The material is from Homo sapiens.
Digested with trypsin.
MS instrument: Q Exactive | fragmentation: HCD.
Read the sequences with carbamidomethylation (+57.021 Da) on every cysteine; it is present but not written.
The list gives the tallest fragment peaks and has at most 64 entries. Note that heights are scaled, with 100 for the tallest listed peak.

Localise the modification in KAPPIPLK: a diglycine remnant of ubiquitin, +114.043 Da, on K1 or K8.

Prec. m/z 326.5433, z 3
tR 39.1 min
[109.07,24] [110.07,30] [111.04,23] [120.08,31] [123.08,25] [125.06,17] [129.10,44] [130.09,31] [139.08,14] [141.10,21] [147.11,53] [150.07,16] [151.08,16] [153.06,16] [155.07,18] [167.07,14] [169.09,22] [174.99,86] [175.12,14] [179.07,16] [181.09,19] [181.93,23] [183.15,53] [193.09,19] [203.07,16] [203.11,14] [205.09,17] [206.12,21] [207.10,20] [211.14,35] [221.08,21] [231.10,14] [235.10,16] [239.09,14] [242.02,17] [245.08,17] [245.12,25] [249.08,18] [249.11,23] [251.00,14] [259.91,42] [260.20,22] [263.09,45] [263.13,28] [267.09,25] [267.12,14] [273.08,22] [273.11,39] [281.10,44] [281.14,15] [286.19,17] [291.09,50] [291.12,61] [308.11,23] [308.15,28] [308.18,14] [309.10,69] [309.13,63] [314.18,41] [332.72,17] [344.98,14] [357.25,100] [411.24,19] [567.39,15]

The assignment to K1 agrees with y1 at 147.11, b2 at 314.18 and y3 at 357.25, while the assignment to K8 does not. K1 carries the modification: K[+114.0429]APPIPLK.

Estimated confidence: 0.99
Peak identities: 129.10 is y1-18, 130.09 is y1-17, 147.11 is y1, 206.12 is b3^2+, 260.20 is y2, 286.19 is a2, 314.18 is b2, 332.72 is y6^2+, 357.25 is y3, 411.24 is b3, 567.39 is y5